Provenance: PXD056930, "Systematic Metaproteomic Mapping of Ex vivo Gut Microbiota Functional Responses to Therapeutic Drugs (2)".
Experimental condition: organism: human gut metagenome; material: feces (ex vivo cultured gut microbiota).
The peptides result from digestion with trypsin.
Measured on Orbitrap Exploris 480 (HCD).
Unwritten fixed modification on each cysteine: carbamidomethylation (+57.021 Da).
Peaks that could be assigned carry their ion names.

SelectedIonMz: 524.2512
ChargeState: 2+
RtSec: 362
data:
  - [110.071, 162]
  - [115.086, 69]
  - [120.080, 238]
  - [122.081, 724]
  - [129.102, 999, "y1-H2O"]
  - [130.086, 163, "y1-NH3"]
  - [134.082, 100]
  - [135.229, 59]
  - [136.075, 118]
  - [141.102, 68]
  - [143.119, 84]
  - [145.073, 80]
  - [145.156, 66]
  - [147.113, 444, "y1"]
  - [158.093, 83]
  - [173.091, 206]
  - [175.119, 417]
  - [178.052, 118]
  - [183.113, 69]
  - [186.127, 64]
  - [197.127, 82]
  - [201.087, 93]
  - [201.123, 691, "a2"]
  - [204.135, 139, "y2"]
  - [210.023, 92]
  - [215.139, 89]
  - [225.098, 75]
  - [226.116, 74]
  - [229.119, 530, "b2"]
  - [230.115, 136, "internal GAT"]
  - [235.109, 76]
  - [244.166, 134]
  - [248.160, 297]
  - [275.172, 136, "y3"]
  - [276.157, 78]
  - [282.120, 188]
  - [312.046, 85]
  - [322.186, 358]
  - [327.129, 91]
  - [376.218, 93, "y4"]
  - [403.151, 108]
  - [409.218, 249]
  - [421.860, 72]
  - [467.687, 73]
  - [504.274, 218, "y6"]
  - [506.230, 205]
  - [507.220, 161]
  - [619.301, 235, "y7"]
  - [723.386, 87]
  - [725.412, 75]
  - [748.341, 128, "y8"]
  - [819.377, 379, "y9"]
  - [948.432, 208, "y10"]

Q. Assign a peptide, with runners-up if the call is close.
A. VEAEN(deam)GATAGK - very high, 99%

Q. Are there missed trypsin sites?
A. None present.